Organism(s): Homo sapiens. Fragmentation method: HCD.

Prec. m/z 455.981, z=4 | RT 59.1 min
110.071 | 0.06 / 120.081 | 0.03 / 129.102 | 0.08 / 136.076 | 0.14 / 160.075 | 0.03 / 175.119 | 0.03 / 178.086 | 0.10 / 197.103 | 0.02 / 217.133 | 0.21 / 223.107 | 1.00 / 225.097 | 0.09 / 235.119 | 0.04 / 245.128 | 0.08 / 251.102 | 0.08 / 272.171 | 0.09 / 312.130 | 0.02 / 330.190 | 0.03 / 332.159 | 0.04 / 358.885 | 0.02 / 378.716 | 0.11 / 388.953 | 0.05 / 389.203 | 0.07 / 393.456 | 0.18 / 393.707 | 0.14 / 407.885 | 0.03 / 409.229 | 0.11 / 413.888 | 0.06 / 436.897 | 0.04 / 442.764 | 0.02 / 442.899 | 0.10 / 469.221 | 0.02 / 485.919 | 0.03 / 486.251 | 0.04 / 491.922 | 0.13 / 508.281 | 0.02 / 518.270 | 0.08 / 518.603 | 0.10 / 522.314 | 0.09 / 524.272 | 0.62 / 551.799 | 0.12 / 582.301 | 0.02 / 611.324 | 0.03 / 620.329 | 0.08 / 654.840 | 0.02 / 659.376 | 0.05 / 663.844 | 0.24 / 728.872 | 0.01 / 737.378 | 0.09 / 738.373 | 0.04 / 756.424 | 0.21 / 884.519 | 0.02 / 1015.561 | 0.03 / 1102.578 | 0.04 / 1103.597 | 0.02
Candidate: SYPFSHSMKPHLHPR
Chance of being right: 99%
Other contenders: nothing close
Modifications: none; Molecular formula: C83H121N25O20S; Calculated mass: 1819.8940 Da; Share of listed intensity explained: 86%; Bonds covered: 13 of 14; Organism: Homo sapiens; Stretches of unproven order: S1-Y2
Peak annotations:
110.071 → H immonium
120.081 → F immonium
136.076 → Y immonium
175.119 → y1
197.103 → SH-CO internal
217.133 → PF-CO internal
223.107 → a2
225.097 → SH internal
235.119 → PH internal
245.128 → PF internal
251.102 → b2
272.171 → y2
312.130 → SHS internal
330.190 → y5^2
332.159 → PFS internal
378.716 → y6^2
393.456 → y13^4
393.707 → y13^4 M+1
409.229 → y3
413.888 → y10^3
442.764 → y7^2
442.899 → y11^3
469.221 → PFSH internal
491.922 → y12^3
508.281 → y8^2
522.314 → y4
524.272 → y13^3
551.799 → y9^2
611.324 → y10-H2O^2
620.329 → y10^2
654.840 → y11-H2O^2
659.376 → y5
663.844 → y11^2
728.872 → y12-NH3^2
737.378 → y12^2
756.424 → y6
884.519 → y7
1015.561 → y8